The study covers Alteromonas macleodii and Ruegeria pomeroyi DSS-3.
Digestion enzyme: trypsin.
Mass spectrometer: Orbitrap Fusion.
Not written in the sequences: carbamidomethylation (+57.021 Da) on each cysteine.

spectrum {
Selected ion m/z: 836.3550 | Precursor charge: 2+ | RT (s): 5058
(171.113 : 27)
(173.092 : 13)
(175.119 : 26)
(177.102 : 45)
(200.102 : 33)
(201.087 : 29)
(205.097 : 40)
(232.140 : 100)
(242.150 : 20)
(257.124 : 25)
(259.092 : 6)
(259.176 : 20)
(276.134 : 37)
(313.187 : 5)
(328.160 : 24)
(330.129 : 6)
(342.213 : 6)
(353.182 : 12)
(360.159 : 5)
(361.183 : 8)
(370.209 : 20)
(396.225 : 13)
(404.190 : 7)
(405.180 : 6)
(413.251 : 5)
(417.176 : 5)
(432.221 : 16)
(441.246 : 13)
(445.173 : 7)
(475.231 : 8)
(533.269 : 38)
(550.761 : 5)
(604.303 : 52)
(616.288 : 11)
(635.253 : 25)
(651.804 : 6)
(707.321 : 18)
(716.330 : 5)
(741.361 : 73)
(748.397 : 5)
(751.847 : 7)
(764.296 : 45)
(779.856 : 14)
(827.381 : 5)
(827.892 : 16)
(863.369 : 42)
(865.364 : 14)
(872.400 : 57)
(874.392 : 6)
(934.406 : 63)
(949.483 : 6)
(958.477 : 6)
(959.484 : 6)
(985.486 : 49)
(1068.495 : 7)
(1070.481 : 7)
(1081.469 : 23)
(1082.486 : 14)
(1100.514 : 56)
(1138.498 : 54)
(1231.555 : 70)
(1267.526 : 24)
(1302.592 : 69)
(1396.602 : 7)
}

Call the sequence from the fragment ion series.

A neutral mass of 1670.695 Da follows from the precursor at m/z 836.3550 with charge 2+.

From a start of water plus a proton (19.018), the y ions read from the C-terminal end:
y1 175.119: +156.101 = R
y2 232.140: +57.021 = G
y4 404.190: +172.050 = a mass that would fit D + G
y5 475.231: +71.041 = A
y6 635.253: +160.022 = C(+57.02)
y7 764.296: +129.043 = E
y8 863.369: +99.073 = V
y9 934.406: +71.037 = A
y10 1081.469: +147.063 = F
y11 1138.498: +57.029 = G
y12 1267.526: +129.028 = E
Delta mass, final y ion to intact peptide (MH+): 404.18 = residues left unassigned

b ions, from the N-terminus, starting at a proton (1.007):
b2 205.097: +204.090 = a mass that would fit F + G
b3 276.134: +71.037 = A
b4 405.180: +129.046 = E

Combined: [204.090]AEEGFAVECA[172.050]GR. These steps give only the mass of each gap.

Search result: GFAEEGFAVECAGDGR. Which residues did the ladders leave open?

204.090 Da is GF, whose residues add up to 204.090.
172.050 Da is GD, whose residues add up to 172.048.
Calculated mass 1670.699 Da; observed 1670.695 Da.

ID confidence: 0.99
Peak labels:
232.140 y2
934.406 y9
1138.498 y11
177.102 a2
764.296 y7
863.369 y8
205.097 b2
276.134 b3
175.119 y1
635.253 y6
1267.526 y12
1081.469 y10
475.231 y5
404.190 y4
1396.602 y13
405.180 b4
330.129 internal AEE
Likely interfering peptide: LGAQAMDLMHATAEGR, 2+, precursor 836.40. Ions: b2 171.113, b3 242.150, y3 361.183, b4 370.209, y4 432.221, b5 441.246, y5 533.269, y6 604.303, y7 741.361, y8 872.400, y9 985.486, b10 1068.495, y10 1100.514, y11 1231.555, y12 1302.592